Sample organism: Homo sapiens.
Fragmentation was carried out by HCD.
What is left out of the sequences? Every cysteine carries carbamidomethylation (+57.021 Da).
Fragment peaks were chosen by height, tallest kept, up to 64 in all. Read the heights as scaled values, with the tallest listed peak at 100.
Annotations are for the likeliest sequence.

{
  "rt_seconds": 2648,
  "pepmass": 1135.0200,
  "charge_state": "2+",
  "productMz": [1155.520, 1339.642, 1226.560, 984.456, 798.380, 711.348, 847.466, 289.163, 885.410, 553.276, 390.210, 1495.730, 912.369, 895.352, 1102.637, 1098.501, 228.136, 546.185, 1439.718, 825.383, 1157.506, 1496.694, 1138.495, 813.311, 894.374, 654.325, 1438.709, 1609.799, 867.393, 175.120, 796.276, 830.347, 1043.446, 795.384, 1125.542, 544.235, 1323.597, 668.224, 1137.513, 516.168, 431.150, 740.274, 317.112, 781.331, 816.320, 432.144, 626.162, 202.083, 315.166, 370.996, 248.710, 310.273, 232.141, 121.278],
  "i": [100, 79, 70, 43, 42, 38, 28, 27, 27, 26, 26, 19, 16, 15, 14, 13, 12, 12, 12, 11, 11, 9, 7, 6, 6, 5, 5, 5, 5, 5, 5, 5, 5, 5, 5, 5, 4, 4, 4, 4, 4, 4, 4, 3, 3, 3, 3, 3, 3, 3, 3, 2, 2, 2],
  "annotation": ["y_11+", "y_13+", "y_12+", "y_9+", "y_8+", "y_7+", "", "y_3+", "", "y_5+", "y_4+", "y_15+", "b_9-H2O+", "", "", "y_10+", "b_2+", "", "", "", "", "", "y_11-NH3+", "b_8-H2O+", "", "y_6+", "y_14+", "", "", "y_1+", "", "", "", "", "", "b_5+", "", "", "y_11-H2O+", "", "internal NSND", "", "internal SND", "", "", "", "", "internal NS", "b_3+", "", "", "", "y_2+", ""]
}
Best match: INSNDDN[Deamidated]GVLAGNWSGTYTGGR (0.50); else INSNDDNGVLAGNWSGTYTGGR via the M+1 peak (0.45)
A deamidated peptide is hard to tell from a heavier isotope of the unmodified one.
Source protein: Protein-glutamine gamma-glutamyltransferase E (TGM3, Q08188) | Position in protein: 224-245 | Measured neutral mass: 2268.025 Da